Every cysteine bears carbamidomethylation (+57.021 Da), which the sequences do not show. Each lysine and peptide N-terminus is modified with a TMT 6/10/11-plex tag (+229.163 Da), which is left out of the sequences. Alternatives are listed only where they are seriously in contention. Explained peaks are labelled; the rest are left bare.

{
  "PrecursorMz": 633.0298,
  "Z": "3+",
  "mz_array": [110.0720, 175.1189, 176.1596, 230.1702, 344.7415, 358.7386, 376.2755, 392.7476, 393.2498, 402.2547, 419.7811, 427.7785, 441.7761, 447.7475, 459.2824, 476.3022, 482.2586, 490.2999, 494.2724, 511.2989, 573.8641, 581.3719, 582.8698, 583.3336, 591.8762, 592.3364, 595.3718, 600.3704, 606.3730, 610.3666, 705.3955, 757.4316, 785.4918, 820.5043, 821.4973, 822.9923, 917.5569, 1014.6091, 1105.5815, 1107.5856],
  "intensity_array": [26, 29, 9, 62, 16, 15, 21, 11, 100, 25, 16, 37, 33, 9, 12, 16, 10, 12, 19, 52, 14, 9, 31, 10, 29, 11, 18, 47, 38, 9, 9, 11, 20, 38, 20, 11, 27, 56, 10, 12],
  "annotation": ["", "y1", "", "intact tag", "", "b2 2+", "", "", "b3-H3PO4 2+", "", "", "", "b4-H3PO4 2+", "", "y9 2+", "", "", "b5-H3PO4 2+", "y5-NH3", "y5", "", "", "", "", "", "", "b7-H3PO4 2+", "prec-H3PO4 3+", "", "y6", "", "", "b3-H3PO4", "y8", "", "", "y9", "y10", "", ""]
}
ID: KES(+79.97)PPPLVPPAAR
Reliability: confident
Mods: phosphorylation on S3 | Error: +1.9 ppm | Matched intensity: 57% | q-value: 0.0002 | Organism: Rattus norvegicus | Neutral mass: 1896.068 Da | Stretches of unproven order: K1-E2, P6-L7, P9-A12

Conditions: Taxonomy: Rattus norvegicus. Experimental condition: strain: INS-1E; material: cell lysate; medium: Krebs-Ringer bicarbonate HEPES buffer; extract: TiO2 phosphopeptide-enriched; multiplexed conditions: high glucose 16.7 mM and low glucose 2.5 mM at 5, 30 and 60 min. enzyme=trypsin. Run on LTQ Orbitrap Elite.